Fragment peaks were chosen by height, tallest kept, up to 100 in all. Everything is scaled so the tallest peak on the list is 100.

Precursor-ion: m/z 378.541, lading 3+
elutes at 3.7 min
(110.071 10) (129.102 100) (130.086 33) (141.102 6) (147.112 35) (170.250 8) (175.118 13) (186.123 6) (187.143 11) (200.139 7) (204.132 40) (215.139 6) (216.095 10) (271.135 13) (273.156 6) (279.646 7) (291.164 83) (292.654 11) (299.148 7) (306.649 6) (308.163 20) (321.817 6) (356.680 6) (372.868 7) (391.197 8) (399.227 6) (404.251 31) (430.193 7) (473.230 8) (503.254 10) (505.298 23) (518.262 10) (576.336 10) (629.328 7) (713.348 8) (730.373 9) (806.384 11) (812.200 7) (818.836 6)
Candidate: KAKDDATLSGK, probability 99%
Molecular formula: C47H84N14O18
Calculated monoisotopic mass: 1132.6088 Da
Protein's organism: Homo sapiens
Neutral mass: 1132.601 Da
Identified fragments: 129.102: y1-H2O | 291.164: y3 | 204.132: y2 | 147.112: y1 | 130.086: y1-NH3 | 404.251: y4 | 505.298: y5 | 271.135: b5-NH3²⁺ | 806.384: y8 | 187.143: internal TL-CO | 503.254: y10²⁺ | 576.336: y6 | 730.373: b7 | 713.348: b7-NH3 | 200.139: b2 | 430.193: internal AKDD | 372.868: parent-NH3³⁺ | 629.328: b6 | 279.646: b5²⁺ | 356.680: b7-H2O²⁺ | 186.123: y2-H2O | 306.649: b6-NH3²⁺ | 273.156: y3-H2O | 215.139: internal TL

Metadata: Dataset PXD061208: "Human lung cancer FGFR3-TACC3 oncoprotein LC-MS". The sample derives from Homo sapiens. Sample conditions: strain: A549; material: cell lysate immunoprecipitate; extract: anti-FLAG immunoprecipitation. Enzyme used for proteolysis: trypsin. Fragmentation by HCD; spectra measured on Orbitrap Exploris 480.